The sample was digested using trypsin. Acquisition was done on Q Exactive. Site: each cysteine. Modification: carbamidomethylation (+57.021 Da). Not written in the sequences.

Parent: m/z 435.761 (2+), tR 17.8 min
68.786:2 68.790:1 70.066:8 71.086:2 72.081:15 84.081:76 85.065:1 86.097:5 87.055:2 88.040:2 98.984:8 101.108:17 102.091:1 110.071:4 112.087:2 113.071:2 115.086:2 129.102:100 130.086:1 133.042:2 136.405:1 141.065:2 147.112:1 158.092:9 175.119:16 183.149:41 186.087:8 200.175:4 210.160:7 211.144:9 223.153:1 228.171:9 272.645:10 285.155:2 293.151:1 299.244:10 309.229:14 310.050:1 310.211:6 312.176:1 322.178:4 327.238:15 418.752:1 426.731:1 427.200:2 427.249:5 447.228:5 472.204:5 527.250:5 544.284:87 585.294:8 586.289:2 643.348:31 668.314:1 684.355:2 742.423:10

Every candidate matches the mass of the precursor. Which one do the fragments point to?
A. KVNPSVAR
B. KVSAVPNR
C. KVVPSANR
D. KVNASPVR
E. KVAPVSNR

C fits best.

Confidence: very high, 99%
Assigned peaks:
544.284 y5
84.081 immonium K-NH3
643.348 y6
101.108 a1
175.119 y1
72.081 immonium V
327.238 b3
309.229 b3-H2O
299.244 a3
272.645 y5(2+)
742.423 y7
158.092 y1-NH3
211.144 b2-NH3
228.171 b2
70.066 immonium P
186.087 int. AN
210.160 b2-H2O
310.211 b3-NH3
527.250 y5-NH3
447.228 y4
427.249 precursor-NH3(2+)
322.178 y6(2+)
200.175 a2
87.055 immonium N
112.087 immonium R-NH3